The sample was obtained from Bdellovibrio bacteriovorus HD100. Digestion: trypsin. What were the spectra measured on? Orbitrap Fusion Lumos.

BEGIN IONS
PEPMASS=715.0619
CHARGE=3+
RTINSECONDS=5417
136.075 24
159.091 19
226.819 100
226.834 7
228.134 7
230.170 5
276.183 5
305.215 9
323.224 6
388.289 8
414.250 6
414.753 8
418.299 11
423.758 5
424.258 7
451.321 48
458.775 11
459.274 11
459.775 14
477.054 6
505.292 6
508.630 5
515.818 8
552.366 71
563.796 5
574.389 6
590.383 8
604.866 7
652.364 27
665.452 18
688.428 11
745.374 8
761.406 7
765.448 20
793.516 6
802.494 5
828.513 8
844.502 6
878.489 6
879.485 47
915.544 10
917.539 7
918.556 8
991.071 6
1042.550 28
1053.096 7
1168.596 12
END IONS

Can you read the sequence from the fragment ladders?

With a charge of 3+, the precursor at m/z 715.0619 amounts to 2142.164 Da as a neutral molecule.

The y series is read from the C-terminus and starts from water plus a proton (19.018):
y1 451.321: +432.303 = K(+304.21)
y2 552.366: +101.045 = T
y3 665.452: +113.086 = L/I
y4 828.513: +163.061 = Y
y5 915.544: +87.031 = S
From the last y ion to the intact peptide (MH+): 1227.63 = an open gap

b series, N-terminal residue first, counted from a proton (1.007):
b2 505.292: +504.285 = a mass that would fit A + E, or C + P, after taking off the terminal +304.21
b3 652.364: +147.072 = F
b4 765.448: +113.084 = L/I
b5 879.485: +114.037 = N
b6 1042.550: +163.065 = Y

Joining the ladders at b 1042.550 and y 915.544: 186.08 = W

Combined: [504.285 Da]FLNYWSYLTK[TMTpro]. These steps give only the mass of each gap. Leu and Ile weigh the same, so both are written L.

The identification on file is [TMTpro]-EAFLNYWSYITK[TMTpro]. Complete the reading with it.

- [TMTpro]-EA: calculated 504.287, observed 504.285
Calculated mass 2142.165 Da; observed 2142.164 Da.

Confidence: high
What each peak is: {"451.321": "y1", "552.366": "y2", "665.452": "y3", "828.513": "y4", "414.753": "y4(2+)", "915.544": "y5", "505.292": "b2", "652.364": "b3", "765.448": "b4", "879.485": "b5", "1042.550": "b6", "228.134": "int LN", "136.075": "immonium Y", "159.091": "immonium W", "305.215": "whole tag"}